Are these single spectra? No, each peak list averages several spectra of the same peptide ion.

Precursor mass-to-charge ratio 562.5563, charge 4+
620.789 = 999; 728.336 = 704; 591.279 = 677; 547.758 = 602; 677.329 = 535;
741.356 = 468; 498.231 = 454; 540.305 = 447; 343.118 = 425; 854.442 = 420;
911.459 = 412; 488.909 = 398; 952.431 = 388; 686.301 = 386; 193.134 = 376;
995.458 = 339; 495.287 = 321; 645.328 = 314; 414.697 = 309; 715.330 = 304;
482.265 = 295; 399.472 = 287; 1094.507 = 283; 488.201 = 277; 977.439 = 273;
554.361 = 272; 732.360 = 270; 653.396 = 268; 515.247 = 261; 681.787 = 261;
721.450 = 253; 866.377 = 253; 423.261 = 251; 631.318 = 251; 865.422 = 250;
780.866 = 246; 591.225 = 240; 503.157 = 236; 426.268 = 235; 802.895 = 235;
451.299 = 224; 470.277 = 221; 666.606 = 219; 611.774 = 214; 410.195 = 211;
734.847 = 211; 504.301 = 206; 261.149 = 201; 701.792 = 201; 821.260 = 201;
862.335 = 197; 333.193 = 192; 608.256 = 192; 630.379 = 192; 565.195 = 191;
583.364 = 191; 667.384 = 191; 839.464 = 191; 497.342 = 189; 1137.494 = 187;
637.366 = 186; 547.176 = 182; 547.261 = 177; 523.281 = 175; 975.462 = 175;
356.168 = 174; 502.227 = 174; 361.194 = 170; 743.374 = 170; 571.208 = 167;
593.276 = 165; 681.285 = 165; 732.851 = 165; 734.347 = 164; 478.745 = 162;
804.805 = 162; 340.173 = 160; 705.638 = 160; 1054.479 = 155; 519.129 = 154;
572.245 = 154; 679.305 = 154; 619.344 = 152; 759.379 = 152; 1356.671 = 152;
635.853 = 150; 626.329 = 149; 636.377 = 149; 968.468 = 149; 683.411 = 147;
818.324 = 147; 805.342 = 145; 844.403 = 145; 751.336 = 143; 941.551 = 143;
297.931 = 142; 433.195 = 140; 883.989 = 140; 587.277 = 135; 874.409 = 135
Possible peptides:
#1 AILQNLIQLFVEHHTEWR (high)
Molecular formula: C104H159N29O27
Calculated mass: 2246.1960 Da
Matched intensity: 26%
Bond coverage: 11 of 17
Order taken from the database: A1-Q4, V11-E12, T15-E16, W17-R18
Matched peaks:
361.194  y2
426.268  b4
433.195  y6²⁺
523.281  b5-NH3
540.305  b5
547.261  y8²⁺
591.279  y4
611.774  y9-H2O²⁺
620.789  y9²⁺
653.396  b6
677.329  y10²⁺
728.336  y5
732.360  y11-H2O²⁺
732.851  y11-NH3²⁺
741.356  y11²⁺
854.442  y13²⁺
911.459  y14²⁺

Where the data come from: The sample under study is from Zea mays. Ions fragmented via CID.